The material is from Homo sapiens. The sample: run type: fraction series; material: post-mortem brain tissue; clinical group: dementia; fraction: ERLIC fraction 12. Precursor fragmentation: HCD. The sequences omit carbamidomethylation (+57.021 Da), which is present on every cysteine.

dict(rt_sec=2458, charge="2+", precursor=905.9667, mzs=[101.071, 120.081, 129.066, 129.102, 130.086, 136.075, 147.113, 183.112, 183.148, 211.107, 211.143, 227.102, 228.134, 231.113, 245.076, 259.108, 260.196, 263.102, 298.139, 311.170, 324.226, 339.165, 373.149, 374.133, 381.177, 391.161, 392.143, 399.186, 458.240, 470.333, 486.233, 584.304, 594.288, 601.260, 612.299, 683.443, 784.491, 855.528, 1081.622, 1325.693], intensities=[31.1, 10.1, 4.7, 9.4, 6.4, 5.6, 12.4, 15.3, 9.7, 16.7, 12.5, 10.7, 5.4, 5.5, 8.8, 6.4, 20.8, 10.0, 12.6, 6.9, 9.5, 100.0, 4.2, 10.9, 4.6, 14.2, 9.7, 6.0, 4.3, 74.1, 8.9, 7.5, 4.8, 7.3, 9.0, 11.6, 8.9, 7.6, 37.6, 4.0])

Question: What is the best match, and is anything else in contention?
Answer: (pyro)-QVQFDEPEATGGVPILK - confident

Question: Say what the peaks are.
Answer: [(101.071, "Q immonium"), (120.081, "F immonium"), (129.102, "y1-H2O"), (130.086, "y1-NH3"), (147.113, "y1"), (183.112, "a2"), (183.148, "int(PI-CO)"), (211.107, "b2"), (211.143, "int(PI)"), (227.102, "int(EP)"), (228.134, "int(VQ)"), (245.076, "int(DE)"), (260.196, "y2"), (263.102, "int(FD)"), (298.139, "int(PEA)"), (311.170, "a3"), (324.226, "int(PIL)"), (339.165, "b3"), (374.133, "int(FDE-H2O)"), (391.161, "int(QFD)"), (392.143, "int(FDE)"), (399.186, "int(PEAT)"), (458.240, "a4"), (470.333, "y4"), (486.233, "b4"), (601.260, "b5"), (683.443, "y7"), (784.491, "y8"), (855.528, "y9"), (1081.622, "y11"), (1325.693, "y13")]

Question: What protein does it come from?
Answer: Neural cell adhesion molecule 1 (NCAM1, P13591), residues 526 to 542.